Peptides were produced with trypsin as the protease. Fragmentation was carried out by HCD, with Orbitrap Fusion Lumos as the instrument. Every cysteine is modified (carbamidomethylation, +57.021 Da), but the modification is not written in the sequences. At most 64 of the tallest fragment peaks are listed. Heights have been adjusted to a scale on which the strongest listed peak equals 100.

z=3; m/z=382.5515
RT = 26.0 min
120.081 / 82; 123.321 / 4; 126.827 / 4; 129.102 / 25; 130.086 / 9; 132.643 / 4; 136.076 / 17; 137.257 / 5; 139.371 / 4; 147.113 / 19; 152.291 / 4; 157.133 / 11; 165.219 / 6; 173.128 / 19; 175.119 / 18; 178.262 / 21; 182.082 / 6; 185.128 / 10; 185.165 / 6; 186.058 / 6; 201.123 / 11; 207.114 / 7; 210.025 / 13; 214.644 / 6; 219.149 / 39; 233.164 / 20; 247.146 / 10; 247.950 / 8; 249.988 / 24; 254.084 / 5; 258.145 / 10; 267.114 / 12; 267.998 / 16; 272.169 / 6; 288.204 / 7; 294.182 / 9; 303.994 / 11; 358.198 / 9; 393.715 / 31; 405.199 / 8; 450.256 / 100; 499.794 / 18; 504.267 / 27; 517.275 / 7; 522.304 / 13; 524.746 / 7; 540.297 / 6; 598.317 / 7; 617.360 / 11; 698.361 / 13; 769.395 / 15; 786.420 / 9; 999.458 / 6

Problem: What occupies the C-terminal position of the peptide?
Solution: Arginine, written R.

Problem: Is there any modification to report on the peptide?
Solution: No reportable modification.

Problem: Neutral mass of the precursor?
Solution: 1144.633 Da. Working: subtract the proton mass 1.00728 from the m/z, then multiply by 3.

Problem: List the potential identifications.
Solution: FVIATGERPR (0.99)

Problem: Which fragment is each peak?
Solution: 175.119 y1 +R, 272.169 y2 +P, 214.644 y3++ +R, 358.198 y6++ +TGE, 786.420 y7 +A, 393.715 y7++, 450.256 y8++ +I, 499.794 y9++ +V, 247.146 b2 +FV, 540.297 y4-NH3, 698.361 y6-NH3, 769.395 y7-NH3, 219.149 a2, 157.133 IA-CO internal, 185.128 IA internal, 120.081 imm F

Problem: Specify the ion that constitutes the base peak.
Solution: For m/z 450.256, the assignment is y8++: the last 8 residues (IATGERPR), charge 2+.

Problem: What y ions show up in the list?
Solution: y1, y2, y3, y6, y7, y8 and y9.

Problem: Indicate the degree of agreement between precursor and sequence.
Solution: Error in ppm: -2.3 (calculated m/z 382.5524).

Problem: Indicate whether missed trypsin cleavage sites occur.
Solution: Zero.